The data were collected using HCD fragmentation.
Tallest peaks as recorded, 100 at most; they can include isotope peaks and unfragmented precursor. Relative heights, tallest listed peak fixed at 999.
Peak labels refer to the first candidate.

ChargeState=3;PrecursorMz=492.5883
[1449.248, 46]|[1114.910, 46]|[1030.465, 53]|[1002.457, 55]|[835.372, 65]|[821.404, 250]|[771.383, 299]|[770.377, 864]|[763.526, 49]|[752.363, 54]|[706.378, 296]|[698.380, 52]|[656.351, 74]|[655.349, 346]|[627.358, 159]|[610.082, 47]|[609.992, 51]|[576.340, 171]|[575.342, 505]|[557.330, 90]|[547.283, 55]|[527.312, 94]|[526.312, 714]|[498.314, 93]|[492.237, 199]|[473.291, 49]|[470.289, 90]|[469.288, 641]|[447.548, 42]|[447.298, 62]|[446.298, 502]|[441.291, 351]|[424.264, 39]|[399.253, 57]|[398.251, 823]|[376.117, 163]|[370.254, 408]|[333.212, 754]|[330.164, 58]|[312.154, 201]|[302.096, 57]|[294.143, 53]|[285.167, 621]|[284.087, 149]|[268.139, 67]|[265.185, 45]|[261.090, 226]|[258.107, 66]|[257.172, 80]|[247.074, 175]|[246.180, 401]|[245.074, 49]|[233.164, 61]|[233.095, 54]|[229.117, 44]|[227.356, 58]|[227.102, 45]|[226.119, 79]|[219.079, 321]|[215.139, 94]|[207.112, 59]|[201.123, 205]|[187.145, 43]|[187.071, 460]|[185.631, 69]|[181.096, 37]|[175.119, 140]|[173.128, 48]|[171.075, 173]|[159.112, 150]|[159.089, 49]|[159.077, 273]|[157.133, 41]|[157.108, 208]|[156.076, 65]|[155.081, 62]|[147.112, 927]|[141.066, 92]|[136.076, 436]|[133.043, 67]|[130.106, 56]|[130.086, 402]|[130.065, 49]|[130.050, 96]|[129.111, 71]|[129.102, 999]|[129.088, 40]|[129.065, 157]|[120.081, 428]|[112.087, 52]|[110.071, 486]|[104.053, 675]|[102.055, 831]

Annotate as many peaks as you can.
* 147.11 = y1 +K
* 246.18 = y2 +V
* 333.21 = y3 +S
* 446.30 = y4 +I
* 575.34 = y5 +E
* 706.38 = y6 +M
* 821.40 = y7 +D
* 285.17 = b2 +RQ
* 398.25 = b3 +L
* 469.29 = b4 +A
* 526.31 = b5 +G
* 655.35 = b6 +E
* 770.38 = b7 +D
* 1030.47 = b9 +ME
* 129.10 = y1-H2O
* 130.09 = y1-NH3
* 215.14 = y4-NH3^2
* 557.33 = y5-H2O
* 268.14 = b2-NH3
* 752.36 = b7-H2O
* 129.11 = a1
* 257.17 = a2
* 370.25 = a3
* 441.29 = a4
* 498.31 = a5
* 627.36 = a6
* 129.07 = int AG
* 159.08 = int GE-CO
* 173.13 = int IS-CO
* 187.07 = int GE
* 201.12 = int IS
* 219.08 = int DM-CO
* 233.10 = int ME-CO
* 245.07 = int ED
* 247.07 = int DM
* 258.11 = int AGE
* 261.09 = int ME
* 284.09 = int GED-H2O
* 302.10 = int GED
* 312.15 = int EIS-H2O
* 330.16 = int EIS
* 376.12 = int EDM
* 102.06 = imm E
* 104.05 = imm M
* 112.09 = imm R-NH3
* 399.25 = b3+i
* 447.30 = y4+i
* 470.29 = b4+i
* 527.31 = b5+i
* 576.34 = y5+i
* 656.35 = b6+i
* 771.38 = b7+i

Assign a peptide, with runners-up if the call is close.
1. RQLAGEDMEISVK (99%)

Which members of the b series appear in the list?
b2, b3, b4, b5, b6, b7 and b9.

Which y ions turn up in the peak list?
y1, y2, y3, y4, y5, y6 and y7.